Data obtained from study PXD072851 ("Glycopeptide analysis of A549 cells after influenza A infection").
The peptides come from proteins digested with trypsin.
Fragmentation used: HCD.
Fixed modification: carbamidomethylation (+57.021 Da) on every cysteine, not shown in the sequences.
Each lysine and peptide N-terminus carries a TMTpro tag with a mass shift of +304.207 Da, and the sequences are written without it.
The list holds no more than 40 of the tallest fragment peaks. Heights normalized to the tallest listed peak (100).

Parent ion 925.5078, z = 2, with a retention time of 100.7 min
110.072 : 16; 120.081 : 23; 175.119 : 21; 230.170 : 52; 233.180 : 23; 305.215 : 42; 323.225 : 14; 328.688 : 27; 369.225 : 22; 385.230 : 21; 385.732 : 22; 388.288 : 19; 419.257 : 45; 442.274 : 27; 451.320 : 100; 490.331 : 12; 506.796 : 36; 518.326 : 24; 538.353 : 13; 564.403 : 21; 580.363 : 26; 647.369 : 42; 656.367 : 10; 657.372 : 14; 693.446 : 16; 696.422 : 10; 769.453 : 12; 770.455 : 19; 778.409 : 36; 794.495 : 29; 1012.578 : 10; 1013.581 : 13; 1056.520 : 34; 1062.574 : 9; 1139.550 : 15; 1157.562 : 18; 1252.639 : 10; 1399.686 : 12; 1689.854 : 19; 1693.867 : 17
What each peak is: 451.320 (y1); 580.363 (y2); 693.446 (y3); 794.495 (y4); 419.257 (b1); 518.326 (b2); 647.369 (b3); 778.409 (b4); 1056.520 (b6); 1157.562 (b7); 1399.686 (b9); 1139.550 (b7-H2O); 1252.639 (b8-H2O); 490.331 (a2); 120.081 (imm(F)); 305.215 (whole tag)
Candidate peptides:
* NVEMFMTIEK - 99%
Theoretical neutral mass: 1848.9975 Da; Backbone bonds with an ion: 8 of 9; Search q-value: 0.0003; From protein: SWI/SNF complex subunit SMARCC2 (SMARCC2, Q8TAQ2); Precursor neutral mass: 1849.001 Da; Order not fixed by the main ion series: F5-M6